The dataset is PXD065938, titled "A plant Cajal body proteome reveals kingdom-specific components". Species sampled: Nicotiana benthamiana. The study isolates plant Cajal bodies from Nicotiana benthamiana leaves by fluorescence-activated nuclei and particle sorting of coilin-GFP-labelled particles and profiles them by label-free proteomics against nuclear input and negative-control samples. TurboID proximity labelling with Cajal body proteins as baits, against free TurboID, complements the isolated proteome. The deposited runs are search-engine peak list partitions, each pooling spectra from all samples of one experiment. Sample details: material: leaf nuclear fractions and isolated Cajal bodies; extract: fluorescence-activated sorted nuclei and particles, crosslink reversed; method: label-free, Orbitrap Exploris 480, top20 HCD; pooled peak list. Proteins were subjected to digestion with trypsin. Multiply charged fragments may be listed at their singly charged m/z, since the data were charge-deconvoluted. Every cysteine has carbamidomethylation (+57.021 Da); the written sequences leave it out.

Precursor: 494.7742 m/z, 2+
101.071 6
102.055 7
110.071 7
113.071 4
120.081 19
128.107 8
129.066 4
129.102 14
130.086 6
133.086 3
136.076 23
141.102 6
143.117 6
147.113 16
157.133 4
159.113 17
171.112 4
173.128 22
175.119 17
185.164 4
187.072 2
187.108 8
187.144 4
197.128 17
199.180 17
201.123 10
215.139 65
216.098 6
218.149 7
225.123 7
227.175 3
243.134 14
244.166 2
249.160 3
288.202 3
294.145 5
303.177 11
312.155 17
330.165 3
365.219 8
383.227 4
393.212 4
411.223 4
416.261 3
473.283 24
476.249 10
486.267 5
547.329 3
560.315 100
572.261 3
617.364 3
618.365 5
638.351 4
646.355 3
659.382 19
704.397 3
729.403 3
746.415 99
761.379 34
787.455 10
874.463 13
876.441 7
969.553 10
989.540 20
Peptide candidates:
1) EISVSGLGAR | 0.99
Mods: none; Chemical formula: C41H73N13O15; Monoisotopic mass: 987.5349 Da; Matched intensity: 58%; Backbone bonds with an ion: 7 of 9; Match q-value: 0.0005; Observed mass: 987.534 Da
Peak annotations:
  101.07 internal-GA-CO
  102.06 a1
  129.07 internal-GA
  143.12 internal-GL-CO
  159.11 internal-SV-CO
  171.11 internal-GL
  173.13 internal-IS-CO
  175.12 y1
  187.11 internal-SV
  201.12 internal-IS
  215.14 a2
  225.12 b2-H2O
  243.13 b2
  303.18 y3
  312.16 b3-H2O
  330.17 b3
  411.22 b4-H2O
  416.26 y4
  473.28 y5
  560.32 y6
  659.38 y7
  746.42 y8